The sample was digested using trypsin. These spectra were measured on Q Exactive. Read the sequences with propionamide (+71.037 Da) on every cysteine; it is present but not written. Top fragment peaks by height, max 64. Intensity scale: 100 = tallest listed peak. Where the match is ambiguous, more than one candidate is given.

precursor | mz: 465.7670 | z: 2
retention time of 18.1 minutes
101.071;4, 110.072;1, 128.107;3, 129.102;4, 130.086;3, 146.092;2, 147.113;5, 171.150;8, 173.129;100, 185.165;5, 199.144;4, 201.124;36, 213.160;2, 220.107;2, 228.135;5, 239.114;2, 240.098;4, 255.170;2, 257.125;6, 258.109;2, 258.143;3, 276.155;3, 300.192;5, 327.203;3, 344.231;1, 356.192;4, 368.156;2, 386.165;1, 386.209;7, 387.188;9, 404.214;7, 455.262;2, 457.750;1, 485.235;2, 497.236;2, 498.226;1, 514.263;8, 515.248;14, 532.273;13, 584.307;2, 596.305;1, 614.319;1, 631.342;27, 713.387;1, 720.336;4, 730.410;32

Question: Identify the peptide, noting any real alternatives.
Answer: SLVVQQEK (99%)

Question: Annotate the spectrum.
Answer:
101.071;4 imm(Q), 110.072;1 unknown, 128.107;3 unknown, 129.102;4 y1-H2O, 130.086;3 y1-NH3, 146.092;2 unknown, 147.113;5 y1, 171.150;8 internal VV-CO, 173.129;100 a2, 185.165;5 internal LV-CO, 199.144;4 internal VV, 201.124;36 b2, 213.160;2 internal LV, 220.107;2 unknown, 228.135;5 internal VQ, 239.114;2 unknown, 240.098;4 internal QE-H2O, 255.170;2 unknown, 257.125;6 internal QQ, 258.109;2 internal QE, 258.143;3 y2-H2O, 276.155;3 y2, 300.192;5 b3, 327.203;3 internal VVQ, 344.231;1 unknown, 356.192;4 internal VQQ, 368.156;2 internal QQE-H2O, 386.165;1 internal QQE, 386.209;7 unknown, 387.188;9 y3-NH3, 404.214;7 y3, 455.262;2 internal VVQQ, 457.750;1 unknown, 485.235;2 internal VQQE, 497.236;2 unknown, 498.226;1 unknown, 514.263;8 y4-H2O, 515.248;14 y4-NH3, 532.273;13 y4, 584.307;2 unknown, 596.305;1 unknown, 614.319;1 y5-NH3, 631.342;27 y5, 713.387;1 y6-NH3, 720.336;4 unknown, 730.410;32 y6